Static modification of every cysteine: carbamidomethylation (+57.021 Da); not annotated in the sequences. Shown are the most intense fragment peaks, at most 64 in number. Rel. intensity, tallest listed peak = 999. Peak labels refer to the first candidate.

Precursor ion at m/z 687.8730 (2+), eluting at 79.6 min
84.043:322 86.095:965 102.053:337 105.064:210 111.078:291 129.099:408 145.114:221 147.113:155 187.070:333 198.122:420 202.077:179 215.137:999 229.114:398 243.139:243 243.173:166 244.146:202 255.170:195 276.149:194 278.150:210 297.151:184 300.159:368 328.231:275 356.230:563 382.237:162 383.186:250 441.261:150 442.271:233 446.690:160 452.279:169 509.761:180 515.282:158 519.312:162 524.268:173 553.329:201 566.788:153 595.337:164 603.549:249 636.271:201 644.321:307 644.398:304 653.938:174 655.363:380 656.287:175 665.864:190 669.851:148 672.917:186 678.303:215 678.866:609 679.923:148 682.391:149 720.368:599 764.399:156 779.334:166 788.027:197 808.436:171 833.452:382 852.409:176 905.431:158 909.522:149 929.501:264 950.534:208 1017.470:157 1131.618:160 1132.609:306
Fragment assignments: 147.113 (y1 +K) | 720.368 (y6) | 833.452 (y7 +I) | 1132.609 (y10 +GEL) | 300.159 (b3 +EIG) | 655.363 (b6 +ELI) | 929.501 (y8-17) | 524.268 (b5-18) | 950.534 (b9-18) | 215.137 (a2) | 678.866 (p-18^2+) | 356.230 (int IAK[+43.0058]) | 86.095 (immonium L/I)
Peptide matches:
- EIGELIAK[+43.0058]AMEK, probability 35%
Precursor neutral mass: 1373.731 Da

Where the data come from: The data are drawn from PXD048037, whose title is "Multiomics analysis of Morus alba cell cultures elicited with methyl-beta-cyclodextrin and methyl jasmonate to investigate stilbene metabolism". Taxon: Morus alba. Morus alba cell suspension cultures were elicited with methyl-beta-cyclodextrin plus methyl jasmonate to study stilbene biosynthesis. Elicited and control cultures were sampled over a time course, and label-free proteomics was run at 24, 48 and 72 hours alongside RNA-seq used to reannotate the genome. Experimental condition: material: suspension culture cells; extract: total protein, phenol extraction, tryptic digest. The proteins underwent trypsin digestion. Measured on 6550 iFunnel Q-TOF LC/MS (CID).